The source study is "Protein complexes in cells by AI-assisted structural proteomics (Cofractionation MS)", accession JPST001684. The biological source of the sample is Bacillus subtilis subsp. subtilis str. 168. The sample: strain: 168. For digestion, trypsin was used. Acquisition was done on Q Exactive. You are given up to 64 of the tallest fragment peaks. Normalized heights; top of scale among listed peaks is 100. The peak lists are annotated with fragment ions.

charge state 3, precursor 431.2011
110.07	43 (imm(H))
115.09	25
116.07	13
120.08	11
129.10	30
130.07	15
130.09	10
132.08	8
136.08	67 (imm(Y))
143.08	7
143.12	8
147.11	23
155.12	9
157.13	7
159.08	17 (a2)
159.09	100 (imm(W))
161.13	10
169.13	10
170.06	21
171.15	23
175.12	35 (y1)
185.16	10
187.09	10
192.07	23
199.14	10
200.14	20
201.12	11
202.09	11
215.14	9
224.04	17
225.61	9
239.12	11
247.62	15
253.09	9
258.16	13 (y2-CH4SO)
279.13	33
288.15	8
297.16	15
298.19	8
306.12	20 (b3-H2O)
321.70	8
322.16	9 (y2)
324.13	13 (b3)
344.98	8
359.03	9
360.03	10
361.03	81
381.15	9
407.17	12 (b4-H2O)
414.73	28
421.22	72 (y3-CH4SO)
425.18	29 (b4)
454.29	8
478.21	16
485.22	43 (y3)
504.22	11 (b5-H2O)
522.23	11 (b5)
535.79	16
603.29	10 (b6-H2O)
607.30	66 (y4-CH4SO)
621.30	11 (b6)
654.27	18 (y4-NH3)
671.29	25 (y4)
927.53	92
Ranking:
1) ADHTPVWYM[+15.9949]R 99%
Elemental formula: C58H82N16O16S
Mass error: -0.1 ppm
Share of listed intensity explained: 46%
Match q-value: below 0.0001
Protein match: Uroporphyrinogen decarboxylase (hemE, P32395)
Position in protein: 20-29
Measured neutral mass: 1290.581 Da
Order taken from the database: A1-H3